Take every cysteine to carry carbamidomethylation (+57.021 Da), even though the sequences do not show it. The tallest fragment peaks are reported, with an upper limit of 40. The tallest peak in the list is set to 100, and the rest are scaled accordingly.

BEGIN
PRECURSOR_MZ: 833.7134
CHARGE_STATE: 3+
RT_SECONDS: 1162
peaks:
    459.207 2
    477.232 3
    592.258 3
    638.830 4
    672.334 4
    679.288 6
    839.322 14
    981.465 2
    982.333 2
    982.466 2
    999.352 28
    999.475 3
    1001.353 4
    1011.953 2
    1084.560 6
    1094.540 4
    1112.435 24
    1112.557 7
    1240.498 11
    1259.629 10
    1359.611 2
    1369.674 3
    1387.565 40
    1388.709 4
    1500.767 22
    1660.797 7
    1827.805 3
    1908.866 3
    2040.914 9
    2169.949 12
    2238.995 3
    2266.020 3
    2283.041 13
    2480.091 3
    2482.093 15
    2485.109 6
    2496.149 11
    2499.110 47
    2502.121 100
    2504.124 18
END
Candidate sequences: {"SEIEGRPETIFQLCCSDSENK": "99%"}
Mods: only the fixed ones
Formula: C102H163N29O40S2
Bonds covered: 14 of 20
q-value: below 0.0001
Protein: Rho guanine nucleotide exchange factor TIAM2 (Tiam2, Q6ZPF3)
Order not shown by the fragments: S1-E2, G5-R6, P7-T9, S18-E19, N20-K21
Fragment ions:
2499.11 → p
1387.57 → y11
999.35 → y8
1112.44 → y9
1500.77 → b13
839.32 → y7
2283.04 → y19
2169.95 → y18
1240.50 → y10
1259.63 → b11
2040.91 → y17
1112.56 → b10
1660.80 → b14
679.29 → y6
1084.56 → a10
672.33 → b6
1094.54 → b10-H2O
1369.67 → b12-H2O
2239.00 → b19
592.26 → y5
2266.02 → y19-NH3
999.48 → b9
477.23 → y4
1827.81 → y15
459.21 → b4
982.47 → b9-H2O 13C
982.33 → y8-NH3
1011.95 → b17^2
981.47 → b9-H2O

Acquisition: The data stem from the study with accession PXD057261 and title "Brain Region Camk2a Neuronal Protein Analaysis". The origin of the sample is Mus musculus. Conditions of this sample: extract: BONCAT-labelled protein enrichment (DBCO beads). The protease used was trypsin. Note that the instrument was timsTOF Pro.